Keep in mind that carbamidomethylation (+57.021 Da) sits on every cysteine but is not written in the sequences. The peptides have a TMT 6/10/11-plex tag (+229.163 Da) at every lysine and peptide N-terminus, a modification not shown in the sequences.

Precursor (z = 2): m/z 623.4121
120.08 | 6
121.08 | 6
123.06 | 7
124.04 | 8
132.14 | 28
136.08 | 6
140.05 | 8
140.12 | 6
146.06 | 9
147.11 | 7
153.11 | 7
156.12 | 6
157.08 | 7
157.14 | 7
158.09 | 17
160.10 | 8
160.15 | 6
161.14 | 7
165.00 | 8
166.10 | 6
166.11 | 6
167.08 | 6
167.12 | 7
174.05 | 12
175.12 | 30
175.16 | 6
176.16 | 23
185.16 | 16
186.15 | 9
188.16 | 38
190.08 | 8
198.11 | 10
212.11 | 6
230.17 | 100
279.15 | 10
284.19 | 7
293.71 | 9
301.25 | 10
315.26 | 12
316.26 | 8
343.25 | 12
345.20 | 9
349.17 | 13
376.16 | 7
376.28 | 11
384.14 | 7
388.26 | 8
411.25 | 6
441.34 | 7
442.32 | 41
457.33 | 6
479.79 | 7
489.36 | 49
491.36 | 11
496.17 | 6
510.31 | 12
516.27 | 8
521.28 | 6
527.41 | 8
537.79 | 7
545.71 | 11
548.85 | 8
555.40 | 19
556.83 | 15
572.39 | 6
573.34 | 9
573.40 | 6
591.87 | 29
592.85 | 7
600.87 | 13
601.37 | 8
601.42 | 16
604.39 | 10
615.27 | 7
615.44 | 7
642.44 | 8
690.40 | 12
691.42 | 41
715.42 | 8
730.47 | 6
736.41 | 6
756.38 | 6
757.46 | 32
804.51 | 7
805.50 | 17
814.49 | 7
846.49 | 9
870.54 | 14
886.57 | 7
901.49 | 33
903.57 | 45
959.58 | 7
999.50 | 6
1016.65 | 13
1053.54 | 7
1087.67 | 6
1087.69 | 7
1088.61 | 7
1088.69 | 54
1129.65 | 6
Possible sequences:
#1 IVISDIK: 99%
Modifications: only the fixed ones; Formula: C52[13C]8H106N10[15N]2O15; Calculated mass: 1244.8110 Da; Error: -1.1 ppm; Backbone bonds with an ion: 6 of 6; Protein match: BTB domain-containing protein (HaLaN_13554, A0A699Z680); Precursor neutral mass: 1244.810 Da
Peaks accounted for:
230.17,whole tag
315.26,a1
343.25,b1
376.28,y1
442.32,b2
489.36,y2
527.41,a3
555.40,b3
604.39,y3
642.44,b4
691.42,y4
757.46,b5
804.51,y5
870.54,b6
903.57,y6

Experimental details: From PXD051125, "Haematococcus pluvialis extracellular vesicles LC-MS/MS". The study profiles the proteins of extracellular vesicles isolated from the culture medium of the microalga Haematococcus pluvialis at three growth stages (green vegetative motile, green nonmotile, red nonmotile cyst), grown under high light and sodium acetate stress. Two biological replicates per stage were TMT-labelled, pooled, and fractionated by HPLC before LC-MS/MS. The sample: organism: Haematococcus pluvialis; material: extracellular vesicles from culture medium; treatment: high light (350 µmol/m2/s) and sodium acetate (45 mM) stress; extract: exosome protein extraction kit, tryptic peptides; method: TMT labelling, HPLC fractionation, LC-MS/MS. enzyme=trypsin.